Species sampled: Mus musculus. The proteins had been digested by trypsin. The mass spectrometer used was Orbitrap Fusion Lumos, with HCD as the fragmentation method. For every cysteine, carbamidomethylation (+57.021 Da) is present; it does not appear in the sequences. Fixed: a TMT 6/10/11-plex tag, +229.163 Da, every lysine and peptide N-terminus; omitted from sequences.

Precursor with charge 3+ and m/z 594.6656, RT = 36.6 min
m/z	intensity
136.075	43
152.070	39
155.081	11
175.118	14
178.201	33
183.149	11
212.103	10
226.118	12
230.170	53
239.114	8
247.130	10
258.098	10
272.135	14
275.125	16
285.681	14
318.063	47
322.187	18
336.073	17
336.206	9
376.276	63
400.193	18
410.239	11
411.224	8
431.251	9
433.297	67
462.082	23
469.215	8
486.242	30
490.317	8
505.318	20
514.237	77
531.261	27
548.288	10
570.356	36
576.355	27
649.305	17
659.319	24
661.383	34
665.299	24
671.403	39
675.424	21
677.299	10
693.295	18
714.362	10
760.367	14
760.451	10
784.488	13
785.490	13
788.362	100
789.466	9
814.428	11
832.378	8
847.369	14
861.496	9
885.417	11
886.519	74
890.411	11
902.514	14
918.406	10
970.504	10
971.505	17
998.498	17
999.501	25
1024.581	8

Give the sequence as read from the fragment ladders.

The neutral mass of the precursor (m/z 594.6656, 3+) is 1780.975 Da.

y series, read from the C-terminus, beginning at water plus a proton (19.018):
y1 376.276: +357.258 = K(+229.16)
y2 433.297: +57.021 = G
y3 570.356: +137.059 = H
y4 671.403: +101.047 = T
y5 784.488: +113.085 = L/I
Whole peptide (MH+) minus the last y ion: 997.49 = residues not identified by this step

The b-ion series, read from the N-terminus, with a start of 1.007 (one proton):
b 531.261: +530.254 = tentatively D + W, after taking off the terminal +229.16, order unknown
b 659.319: +128.058 = Q
b 788.362: +129.043 = E
b 885.417: +97.055 = P
b 998.498: +113.081 = L/I

Reading, N- to C-terminus: <530.254>QEPLLTHGK (unresolved stretches are given as masses). L = Leu or Ile.

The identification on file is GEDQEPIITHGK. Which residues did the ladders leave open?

[+229.1629]-GED weighs 530.254, for the gap of 530.254.
Peptide mass: 1780.973 Da (calculated).

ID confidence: very strong
Fragment assignments: 788.362 b5+ | 433.297 y2+ | 376.276 y1+ | 230.170 cleaved tag | 671.403 y4+ | 570.356 y3+ | 531.261 b3+ | 659.319 b4+ | 998.498 b7+ | 285.681 y3++ | 760.367 a5+ | 784.488 y5+ | 885.417 b6+ | 970.504 a7+ | 336.206 y4++